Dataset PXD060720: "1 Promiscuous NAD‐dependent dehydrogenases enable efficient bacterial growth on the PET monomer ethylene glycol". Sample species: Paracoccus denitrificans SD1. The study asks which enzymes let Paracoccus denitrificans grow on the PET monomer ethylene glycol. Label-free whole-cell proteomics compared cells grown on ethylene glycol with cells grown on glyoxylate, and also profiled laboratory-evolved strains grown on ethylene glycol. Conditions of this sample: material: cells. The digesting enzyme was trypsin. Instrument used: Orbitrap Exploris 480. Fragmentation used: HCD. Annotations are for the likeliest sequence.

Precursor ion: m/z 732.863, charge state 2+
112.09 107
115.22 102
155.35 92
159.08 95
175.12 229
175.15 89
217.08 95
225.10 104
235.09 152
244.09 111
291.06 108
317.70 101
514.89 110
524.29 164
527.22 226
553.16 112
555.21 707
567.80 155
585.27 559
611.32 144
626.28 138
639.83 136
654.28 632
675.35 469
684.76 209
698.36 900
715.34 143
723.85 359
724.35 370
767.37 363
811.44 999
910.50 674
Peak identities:
  175.12 y1
  585.27 y5
  698.36 y6
  811.44 y7
  910.50 y8
  524.29 y9^2
  567.80 y10^2
  611.32 y11^2
  639.83 y12^2
  675.35 y13^2
  244.09 b3
  555.21 b6
  654.28 b7
  767.37 b8
  159.08 a2
  527.22 a6
  723.85 precursor-18^2
  724.35 precursor-17^2
  217.08 int(SE)
  225.10 int(SH)
  112.09 immonium R-17
Putative peptide: DAGSSHVILGHSER, confident
PTMs: none; Formula: C60H97N21O22; Share of listed intensity explained: 85%; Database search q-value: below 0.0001; Protein match: Triosephosphate isomerase (tpiA, A1BA25); Protein positions: 83-96; Observed mass: 1463.711 Da